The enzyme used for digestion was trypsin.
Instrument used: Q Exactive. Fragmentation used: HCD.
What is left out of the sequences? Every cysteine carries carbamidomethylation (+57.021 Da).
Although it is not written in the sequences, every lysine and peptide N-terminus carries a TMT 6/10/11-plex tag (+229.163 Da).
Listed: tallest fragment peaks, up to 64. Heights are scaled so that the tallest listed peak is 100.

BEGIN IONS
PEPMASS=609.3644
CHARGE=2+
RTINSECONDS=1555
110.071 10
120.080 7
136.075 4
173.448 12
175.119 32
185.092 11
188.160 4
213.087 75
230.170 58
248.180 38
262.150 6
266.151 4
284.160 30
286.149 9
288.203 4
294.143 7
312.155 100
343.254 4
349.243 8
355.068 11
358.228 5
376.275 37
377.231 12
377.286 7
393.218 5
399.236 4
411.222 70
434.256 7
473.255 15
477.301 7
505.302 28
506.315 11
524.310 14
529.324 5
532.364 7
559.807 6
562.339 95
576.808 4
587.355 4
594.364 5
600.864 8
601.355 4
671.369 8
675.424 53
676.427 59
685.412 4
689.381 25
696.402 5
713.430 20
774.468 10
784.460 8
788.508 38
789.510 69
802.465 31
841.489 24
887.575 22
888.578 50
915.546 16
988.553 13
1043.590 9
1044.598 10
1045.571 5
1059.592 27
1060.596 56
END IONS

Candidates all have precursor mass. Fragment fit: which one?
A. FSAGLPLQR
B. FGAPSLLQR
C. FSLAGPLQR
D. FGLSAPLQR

Final answer: B, FGAPSLLQR. Totals of matched b and y ions: 5 for A, 10 for B, 5 for C and 7 for D.

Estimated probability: 0.99
Fragment ions: 120.080 (Imm-F) | 175.119 (y1) | 230.170 (intact tag) | 286.149 (y2-NH3) | 349.243 (a1) | 399.236 (y3-NH3) | 434.256 (b2) | 477.301 (a3) | 505.302 (b3) | 671.369 (b5-H2O) | 689.381 (b5) | 696.402 (y6-NH3) | 713.430 (y6) | 774.468 (a6) | 784.460 (y7) | 802.465 (b6) | 841.489 (y8) | 915.546 (b7) | 1043.590 (b8) | 1044.598 (b8 13C)